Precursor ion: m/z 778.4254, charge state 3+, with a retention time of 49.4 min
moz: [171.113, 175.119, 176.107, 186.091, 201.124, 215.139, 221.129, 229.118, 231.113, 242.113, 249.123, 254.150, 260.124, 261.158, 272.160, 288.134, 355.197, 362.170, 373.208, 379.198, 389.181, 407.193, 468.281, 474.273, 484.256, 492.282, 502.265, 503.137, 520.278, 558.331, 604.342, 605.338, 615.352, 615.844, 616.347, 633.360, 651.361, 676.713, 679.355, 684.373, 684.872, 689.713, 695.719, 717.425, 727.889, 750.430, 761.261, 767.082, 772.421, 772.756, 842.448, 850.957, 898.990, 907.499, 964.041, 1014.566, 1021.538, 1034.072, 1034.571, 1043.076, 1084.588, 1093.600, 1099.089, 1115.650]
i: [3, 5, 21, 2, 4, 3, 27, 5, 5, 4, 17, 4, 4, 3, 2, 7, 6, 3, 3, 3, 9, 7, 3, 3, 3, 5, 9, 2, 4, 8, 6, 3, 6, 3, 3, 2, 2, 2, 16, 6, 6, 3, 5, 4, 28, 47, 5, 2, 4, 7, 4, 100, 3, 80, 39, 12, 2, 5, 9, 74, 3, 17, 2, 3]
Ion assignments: 171.113 (internal GL) | 175.119 (y1) | 201.124 (internal IS) | 215.139 (internal TL) | 221.129 (a2) | 231.113 (b2-H2O) | 242.113 (internal TGT-H2O) | 249.123 (b2) | 254.150 (internal GTL-H2O) | 260.124 (internal TGT) | 261.158 (internal IF) | 272.160 (internal GTL) | 288.134 (b3-H2O) | 373.208 (internal TGTL) | 379.198 (a4) | 389.181 (b4-H2O) | 407.193 (b4) | 492.282 (a5) | 502.265 (b5-H2O) | 520.278 (b5) | 558.331 (y10++) | 604.342 (y6) | 615.352 (b6-H2O) | 615.844 (y11++) | 616.347 (y11++ iso1) | 633.360 (b6) | 676.713 (y18+++) | 679.355 (b12-NH3++) | 684.373 (y12++) | 684.872 (y12++ iso1) | 695.719 (y19+++) | 717.425 (y7) | 727.889 (y13++) | 772.421 (prec-H2O+++) | 772.756 (prec-NH3+++) | 842.448 (y15-NH3++) | 850.957 (y15++) | 898.990 (y16-NH3++) | 907.499 (y16++) | 964.041 (y17++) | 1014.566 (y18++) | 1034.072 (y19-H2O++) | 1034.571 (y19-NH3++) | 1043.076 (y19++) | 1084.588 (y20-H2O++) | 1093.600 (y20++) | 1115.650 (y10)
First choice: FTGTLIFVSHDRELISGLATR
Posterior probability: 0.99
Other possibilities: none found
Elemental formula: C105H169N29O31
Precursor mass error: +0.2 ppm
Share of listed intensity explained: 83%
Bonds covered: 13 of 20
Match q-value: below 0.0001
Order not shown by the fragments: F7-V8, R12-L14, S16-T20

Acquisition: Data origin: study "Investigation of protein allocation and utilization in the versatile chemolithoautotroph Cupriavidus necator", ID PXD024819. Biological source: Cupriavidus necator H16. The sample was digested using trypsin. Acquisition: HCD on Q Exactive HF.